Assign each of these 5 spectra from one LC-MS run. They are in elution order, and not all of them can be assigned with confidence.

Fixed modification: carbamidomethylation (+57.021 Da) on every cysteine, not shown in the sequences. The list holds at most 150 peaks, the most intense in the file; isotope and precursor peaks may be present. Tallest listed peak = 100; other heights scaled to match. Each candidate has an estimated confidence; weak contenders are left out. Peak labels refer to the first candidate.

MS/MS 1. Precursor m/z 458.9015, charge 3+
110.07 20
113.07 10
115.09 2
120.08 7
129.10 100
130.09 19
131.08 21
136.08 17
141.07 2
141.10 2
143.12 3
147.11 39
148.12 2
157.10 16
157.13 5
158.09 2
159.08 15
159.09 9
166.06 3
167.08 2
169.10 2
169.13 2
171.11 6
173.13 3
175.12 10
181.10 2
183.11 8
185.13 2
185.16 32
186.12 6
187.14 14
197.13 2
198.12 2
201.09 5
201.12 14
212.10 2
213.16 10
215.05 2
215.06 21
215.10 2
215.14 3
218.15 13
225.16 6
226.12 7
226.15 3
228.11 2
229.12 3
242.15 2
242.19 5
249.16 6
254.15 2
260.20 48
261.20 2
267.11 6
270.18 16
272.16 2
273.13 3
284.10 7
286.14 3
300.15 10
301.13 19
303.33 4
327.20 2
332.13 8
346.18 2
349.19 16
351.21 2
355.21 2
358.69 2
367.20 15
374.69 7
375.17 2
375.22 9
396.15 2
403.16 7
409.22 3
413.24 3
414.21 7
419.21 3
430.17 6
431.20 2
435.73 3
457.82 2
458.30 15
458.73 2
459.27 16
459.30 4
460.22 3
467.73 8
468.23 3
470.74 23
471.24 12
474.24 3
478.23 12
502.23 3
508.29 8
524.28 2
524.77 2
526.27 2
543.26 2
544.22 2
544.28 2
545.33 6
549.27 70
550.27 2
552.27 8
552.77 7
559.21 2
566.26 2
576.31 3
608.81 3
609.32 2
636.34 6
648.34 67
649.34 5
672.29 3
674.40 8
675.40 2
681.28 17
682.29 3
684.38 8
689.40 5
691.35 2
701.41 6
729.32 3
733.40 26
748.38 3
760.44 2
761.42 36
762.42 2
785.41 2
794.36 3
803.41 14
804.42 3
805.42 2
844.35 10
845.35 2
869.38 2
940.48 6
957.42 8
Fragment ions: 147.11 y1; 260.20 y2; 375.22 y3; 545.33 y5; 803.41 y7; 940.48 y8; 470.74 y8^2+; 552.27 y9^2+; 608.81 y10^2+; 159.08 b2; 272.16 b3; 129.10 y1-18; 130.09 y1-17; 242.19 y2-18; 785.41 y7-18; 141.07 b2-18; 254.15 b3-18; 869.38 b8-18; 131.08 a2; 286.14 internal GID; 300.15 internal D(me)GI; 396.15 internal HED(me); 414.21 internal IYH; 430.17 internal YHE; 543.26 internal IYHE; 559.21 internal YHED(me); 110.07 imm. H; 136.08 imm. Y; 148.12 y1 iso1; 261.20 y2 iso1; 471.24 y8^2+ iso1; 552.77 y9^2+ iso1; 609.32 y10^2+ iso1; 804.42 y7 iso1; 805.42 y7 iso2
ID: GTIYHED(me)GIDIK [tentative]; alternatively GTIYHE(me)DGIDIK [doubtful]
Too few site-determining ions to place the modification firmly.

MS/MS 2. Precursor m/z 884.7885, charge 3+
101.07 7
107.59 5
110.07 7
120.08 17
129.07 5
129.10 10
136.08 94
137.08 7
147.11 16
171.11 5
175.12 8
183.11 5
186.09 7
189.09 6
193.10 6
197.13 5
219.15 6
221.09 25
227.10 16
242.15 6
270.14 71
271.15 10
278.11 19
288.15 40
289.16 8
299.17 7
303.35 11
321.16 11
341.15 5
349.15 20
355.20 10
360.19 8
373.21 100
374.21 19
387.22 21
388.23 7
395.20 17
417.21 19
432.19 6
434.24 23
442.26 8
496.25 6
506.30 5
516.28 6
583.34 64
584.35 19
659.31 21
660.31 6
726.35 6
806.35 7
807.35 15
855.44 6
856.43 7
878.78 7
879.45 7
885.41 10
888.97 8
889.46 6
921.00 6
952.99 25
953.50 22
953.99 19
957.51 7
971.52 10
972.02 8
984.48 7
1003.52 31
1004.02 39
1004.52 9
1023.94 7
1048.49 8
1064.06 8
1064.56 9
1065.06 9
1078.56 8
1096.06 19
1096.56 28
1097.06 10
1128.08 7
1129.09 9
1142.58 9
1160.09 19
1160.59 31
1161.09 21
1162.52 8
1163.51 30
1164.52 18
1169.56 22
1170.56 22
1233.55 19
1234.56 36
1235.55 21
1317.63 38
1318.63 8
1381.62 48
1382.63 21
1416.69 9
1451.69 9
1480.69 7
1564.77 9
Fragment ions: 147.11 y1; 373.21 y3; 583.34 y5; 957.51 y8; 1142.58 y10; 1451.69 y13; 726.35 y13^2+; 1564.77 y14; 888.97 y16^2+; 952.99 y18^2+; 1003.52 y19^2+; 1096.06 y21^2+; 1160.09 y23^2+; 171.11 b2; 129.10 y1-18; 355.20 y3-18; 921.00 y18-64^2+; 971.52 y19-64^2+; 1064.06 y21-64^2+; 878.78 precursor-18^3+; 186.09 internal GAG; 242.15 internal GAL; 278.11 internal GYG; 349.15 internal GYGA; 101.07 imm. Q; 110.07 imm. H; 136.08 imm. Y; 137.08 imm. Y iso1; 374.21 y3 iso1; 584.35 y5 iso1; 889.46 y16^2+ iso1; 953.50 y18^2+ iso1; 953.99 y18^2+ iso2; 972.02 y19-64^2+ iso1; 1004.02 y19^2+ iso1; 1004.52 y19^2+ iso2; 1064.56 y21-64^2+ iso1; 1065.06 y21-64^2+ iso2; 1096.56 y21^2+ iso1; 1097.06 y21^2+ iso2; 1160.59 y23^2+ iso1; 1161.09 y23^2+ iso2
ID: LGYGAGQTGALVIGDHGQNM(ox)IPLPQ(deam)K [confident]

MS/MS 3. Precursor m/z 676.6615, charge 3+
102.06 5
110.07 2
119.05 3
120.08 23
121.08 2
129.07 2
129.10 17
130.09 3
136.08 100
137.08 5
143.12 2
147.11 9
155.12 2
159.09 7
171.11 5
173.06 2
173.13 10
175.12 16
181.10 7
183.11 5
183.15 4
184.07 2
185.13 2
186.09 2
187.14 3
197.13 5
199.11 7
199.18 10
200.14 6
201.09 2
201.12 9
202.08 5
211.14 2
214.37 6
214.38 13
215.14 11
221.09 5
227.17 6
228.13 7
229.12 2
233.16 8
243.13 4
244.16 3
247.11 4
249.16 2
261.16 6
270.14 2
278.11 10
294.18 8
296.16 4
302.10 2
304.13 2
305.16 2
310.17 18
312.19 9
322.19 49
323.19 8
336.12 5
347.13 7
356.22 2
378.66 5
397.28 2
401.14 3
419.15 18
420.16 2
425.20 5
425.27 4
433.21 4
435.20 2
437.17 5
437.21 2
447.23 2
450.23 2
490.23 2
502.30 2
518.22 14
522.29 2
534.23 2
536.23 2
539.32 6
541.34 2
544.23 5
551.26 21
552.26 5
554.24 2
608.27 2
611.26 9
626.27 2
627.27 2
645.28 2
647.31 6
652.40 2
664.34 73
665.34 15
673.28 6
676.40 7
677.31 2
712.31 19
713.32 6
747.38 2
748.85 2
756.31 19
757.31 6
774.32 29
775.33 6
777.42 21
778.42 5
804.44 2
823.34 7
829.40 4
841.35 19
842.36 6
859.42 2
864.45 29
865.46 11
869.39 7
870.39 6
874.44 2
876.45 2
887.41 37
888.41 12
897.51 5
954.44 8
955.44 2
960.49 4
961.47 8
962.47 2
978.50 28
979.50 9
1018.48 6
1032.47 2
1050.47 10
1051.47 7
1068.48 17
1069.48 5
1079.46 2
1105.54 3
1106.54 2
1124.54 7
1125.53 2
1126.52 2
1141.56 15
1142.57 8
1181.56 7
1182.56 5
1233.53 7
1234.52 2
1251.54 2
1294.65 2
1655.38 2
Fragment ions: 147.11 y1; 310.17 y2; 425.20 y3; 554.24 y4; 611.26 y5; 712.31 y6; 841.35 y7; 954.44 y8; 1068.48 y9; 1181.56 y10; 1294.65 y11; 173.06 b2; 336.12 b3; 437.17 b4; 536.23 b5; 129.10 y1-18; 130.09 y1-17; 823.34 y7-18; 1050.47 y9-18; 419.15 b4-18; 518.22 b5-18; 829.40 b8-18; 294.18 internal PTL-18; 302.10 internal GED; 312.19 internal PTL; 425.27 internal PTLI; 539.32 internal PTLIN; 652.40 internal PTLINL; 102.06 imm. E; 136.08 imm. Y; 137.08 imm. Y iso1; 420.16 b4-18 iso1; 713.32 y6 iso1; 842.36 y7 iso1; 955.44 y8 iso1; 1051.47 y9-18 iso1; 1069.48 y9 iso1; 1182.56 y10 iso1
ID: DGYTVPTLINLETGEDYK [fairly confident]

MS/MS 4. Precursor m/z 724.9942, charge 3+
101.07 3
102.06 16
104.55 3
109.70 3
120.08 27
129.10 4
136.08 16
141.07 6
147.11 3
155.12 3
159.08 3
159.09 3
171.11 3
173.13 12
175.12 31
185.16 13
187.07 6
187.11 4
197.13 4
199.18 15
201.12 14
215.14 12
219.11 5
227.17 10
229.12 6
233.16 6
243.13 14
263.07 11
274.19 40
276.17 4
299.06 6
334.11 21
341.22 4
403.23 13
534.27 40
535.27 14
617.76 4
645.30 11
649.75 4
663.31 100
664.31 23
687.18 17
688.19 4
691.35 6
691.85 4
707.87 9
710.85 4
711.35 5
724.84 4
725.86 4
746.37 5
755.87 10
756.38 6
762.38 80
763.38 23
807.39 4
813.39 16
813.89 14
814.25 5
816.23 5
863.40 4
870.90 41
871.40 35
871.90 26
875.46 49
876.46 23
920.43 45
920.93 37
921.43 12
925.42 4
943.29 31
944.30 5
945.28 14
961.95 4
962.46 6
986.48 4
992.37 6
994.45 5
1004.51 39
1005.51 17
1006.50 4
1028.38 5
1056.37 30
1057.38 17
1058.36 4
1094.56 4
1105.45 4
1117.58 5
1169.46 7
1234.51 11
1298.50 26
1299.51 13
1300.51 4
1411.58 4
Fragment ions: 175.12 y1; 274.19 y2; 403.23 y3; 534.27 y4; 663.31 y5; 762.38 y6; 875.46 y7; 1004.51 y8; 1117.58 y9; 691.35 y11^2+; 755.87 y12^2+; 813.39 y13^2+; 870.90 y14^2+; 920.43 y15^2+; 187.07 b2; 334.11 b3; 943.29 b8; 1056.37 b9; 1169.46 b10; 1298.50 b11; 1411.58 b12; 645.30 y5-18; 992.37 b9-64; 1234.51 b11-64; 159.08 a2; 1028.38 a9; 199.18 internal LL-28; 201.12 internal VE-28; 215.14 internal LE-28; 227.17 internal LL; 229.12 internal VE; 243.13 internal LE; 263.07 internal DM(ox); 102.06 imm. E; 535.27 y4 iso1; 664.31 y5 iso1; 691.85 y11^2+ iso1; 756.38 y12^2+ iso1; 763.38 y6 iso1; 813.89 y13^2+ iso1; 871.40 y14^2+ iso1; 871.90 y14^2+ iso2; 876.46 y7 iso1; 920.93 y15^2+ iso1; 921.43 y15^2+ iso2; 944.30 b8 iso1; 1005.51 y8 iso1; 1006.50 y8 iso2; 1057.38 b9 iso1; 1299.51 b11 iso1; 1300.51 b11 iso2
ID: ADM(ox)VDDEELLELVEMEVR plus a sodium ion in place of a proton (+21.982 Da), site not determined [fairly confident]

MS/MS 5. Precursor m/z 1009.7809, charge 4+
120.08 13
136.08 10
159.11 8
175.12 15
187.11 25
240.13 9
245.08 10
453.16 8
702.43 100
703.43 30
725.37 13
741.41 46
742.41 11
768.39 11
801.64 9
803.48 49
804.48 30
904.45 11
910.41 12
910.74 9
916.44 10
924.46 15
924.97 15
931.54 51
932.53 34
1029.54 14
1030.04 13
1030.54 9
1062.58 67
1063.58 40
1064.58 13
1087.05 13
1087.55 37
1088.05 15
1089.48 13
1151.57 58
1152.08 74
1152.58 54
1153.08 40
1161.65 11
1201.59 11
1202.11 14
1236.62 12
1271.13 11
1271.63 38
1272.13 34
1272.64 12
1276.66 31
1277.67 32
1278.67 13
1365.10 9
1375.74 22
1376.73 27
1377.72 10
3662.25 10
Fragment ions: 175.12 y1; 702.43 y6; 803.48 y7; 931.54 y8; 1062.58 y9; 1161.65 y10; 1276.66 y11; 1375.74 y12; 1201.59 y22^2+; 741.41 b7; 924.46 b17^2+; 1029.54 b19^2+; 1087.05 b20^2+; 1151.57 b21^2+; 1236.62 b23^2+; 1271.13 b24-18^2+; 1271.63 b24-17^2+; 159.11 internal SV-28; 187.11 internal SV; 245.08 internal DE; 120.08 imm. F; 703.43 y6 iso1; 742.41 b7 iso1; 804.48 y7 iso1; 924.97 b17^2+ iso1; 932.53 y8 iso1; 1030.04 b19^2+ iso1; 1030.54 b19^2+ iso2; 1063.58 y9 iso1; 1064.58 y9 iso2; 1087.55 b20^2+ iso1; 1088.05 b20^2+ iso2; 1152.08 b21^2+ iso1; 1152.58 b21^2+ iso2; 1153.08 b21^2+ iso3; 1272.13 b24-17^2+ iso1; 1272.64 b24-17^2+ iso2; 1277.67 y11 iso1; 1278.67 y11 iso2; 1376.73 y12 iso1
ID: VKDEIGVPVLTDVHEDTPLDEVASVVDVMQTPAFLVR with an M+3 precursor [fairly confident]

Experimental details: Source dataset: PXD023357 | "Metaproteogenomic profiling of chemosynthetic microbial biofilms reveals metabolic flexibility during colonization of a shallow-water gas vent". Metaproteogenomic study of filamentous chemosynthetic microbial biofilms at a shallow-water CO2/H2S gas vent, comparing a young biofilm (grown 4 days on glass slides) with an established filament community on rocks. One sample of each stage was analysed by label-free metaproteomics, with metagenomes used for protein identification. Experimental condition: organism: microbial mat metagenome (Epsilon- and Gammaproteobacteria); material: filamentous microbial biofilm; setting: shallow-water marine gas vent, about 3 m depth; extract: total protein, Laemmli buffer and urea, in-gel trypsin digest; method: label-free nanoLC-MS/MS, C18, Q Exactive HF, data-dependent acquisition. Proteins were proteolysed with trypsin.